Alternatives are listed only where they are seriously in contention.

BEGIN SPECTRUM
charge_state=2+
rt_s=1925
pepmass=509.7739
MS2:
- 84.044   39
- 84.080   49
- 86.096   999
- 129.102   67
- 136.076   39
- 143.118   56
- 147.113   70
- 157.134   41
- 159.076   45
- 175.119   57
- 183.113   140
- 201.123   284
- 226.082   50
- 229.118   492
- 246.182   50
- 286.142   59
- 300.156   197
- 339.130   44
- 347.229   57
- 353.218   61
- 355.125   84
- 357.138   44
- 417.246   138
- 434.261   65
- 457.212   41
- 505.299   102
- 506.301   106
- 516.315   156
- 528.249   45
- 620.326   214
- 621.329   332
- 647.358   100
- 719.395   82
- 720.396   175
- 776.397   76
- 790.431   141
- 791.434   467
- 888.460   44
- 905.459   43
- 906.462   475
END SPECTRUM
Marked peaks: {"y1 +K": 147.113, "y2 +V": 246.182, "y3 +T": 347.229, "y4 +S": 434.261, "y5 +A": 505.299, "y6 +D": 620.326, "y7 +V": 719.395, "y8 +A": 790.431, "y9 +D": 905.459, "b2 +ID": 229.118, "b3 +A": 300.156, "y1-H2O": 129.102, "a2": 201.123, "internal-AS": 159.076, "internal-DAV": 286.142, "immonium K-NH3": 84.080, "immonium L/I": 86.096}
Top candidate: IDAVDASTVK
Certainty: 99%
Modified residues: none; Calculated monoisotopic mass: 1017.5342 Da; Precursor mass error: -1.0 ppm; Backbone bonds with an ion: 9 of 9; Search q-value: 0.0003; Measured neutral mass: 1017.533 Da

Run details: The sample under study is from Arabidopsis thaliana. The sample: genotype: DCS2 overexpression (YFP tag); treatment: immunoprecipitation bait DCS2 (YFP tag). Protein digestion was performed with trypsin. Acquired on Orbitrap Fusion with HCD.